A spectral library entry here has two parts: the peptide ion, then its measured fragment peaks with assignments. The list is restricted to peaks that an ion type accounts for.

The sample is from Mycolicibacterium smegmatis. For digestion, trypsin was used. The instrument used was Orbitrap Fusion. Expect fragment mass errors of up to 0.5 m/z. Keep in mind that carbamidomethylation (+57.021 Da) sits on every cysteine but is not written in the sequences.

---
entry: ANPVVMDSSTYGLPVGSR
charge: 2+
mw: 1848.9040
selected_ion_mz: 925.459
mass: [169.05, 515.24, 1123.55, 175.12, 1369.69, 1238.66, 136.11, 283.10, 685.47, 1370.64, 382.16, 1239.77, 628.56, 1036.57, 516.32, 365.23, 354.16]
h: [999, 898, 782, 753, 530, 521, 470, 456, 427, 372, 359, 276, 266, 266, 261, 257, 246]
ion: ["b2-NH3", "y5", "y11", "y1", "y13", "y12", "immonium Y", "b3", "y7 or y13^2", "y13 13C", "b4", "y12 13C", "y6", "y10", "y5 13C", "b4-NH3", "a4"]
Estimated confidence: 99%